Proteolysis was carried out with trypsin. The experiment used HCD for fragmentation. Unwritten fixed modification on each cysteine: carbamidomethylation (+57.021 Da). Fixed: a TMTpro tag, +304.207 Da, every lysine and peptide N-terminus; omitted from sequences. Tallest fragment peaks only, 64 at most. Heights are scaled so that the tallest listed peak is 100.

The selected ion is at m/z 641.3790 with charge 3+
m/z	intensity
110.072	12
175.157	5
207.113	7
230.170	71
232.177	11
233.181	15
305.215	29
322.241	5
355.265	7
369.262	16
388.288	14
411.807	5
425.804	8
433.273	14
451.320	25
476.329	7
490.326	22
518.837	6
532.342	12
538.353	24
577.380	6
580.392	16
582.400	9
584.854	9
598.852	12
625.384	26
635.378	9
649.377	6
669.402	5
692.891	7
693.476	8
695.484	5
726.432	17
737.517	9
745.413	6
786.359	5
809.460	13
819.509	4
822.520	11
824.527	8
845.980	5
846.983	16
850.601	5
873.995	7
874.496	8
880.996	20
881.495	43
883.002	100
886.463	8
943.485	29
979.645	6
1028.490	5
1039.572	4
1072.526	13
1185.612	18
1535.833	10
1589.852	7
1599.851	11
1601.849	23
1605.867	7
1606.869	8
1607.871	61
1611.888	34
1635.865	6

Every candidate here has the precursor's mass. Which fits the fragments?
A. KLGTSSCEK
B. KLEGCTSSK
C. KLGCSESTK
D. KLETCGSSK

Candidate B, KLEGCTSSK.

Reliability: near certain
Interpreted peaks:
- cleaved tag, 305.215
- b(1)^2+, 369.262
- b(2)^2+, 425.804
- y(1), 451.320
- b(3)^2+, 490.326
- b(4)^2+, 518.837
- y(2), 538.353
- b(5)^2+, 598.852
- y(3), 625.384
- parent-H2O^3+, 635.378
- b(6)^2+, 649.377
- b(7)^2+, 692.891
- y(4), 726.432
- b(1), 737.517
- b(2), 850.601
- y(5), 886.463
- y(6), 943.485
- b(3), 979.645
- y(7), 1072.526
- y(8), 1185.612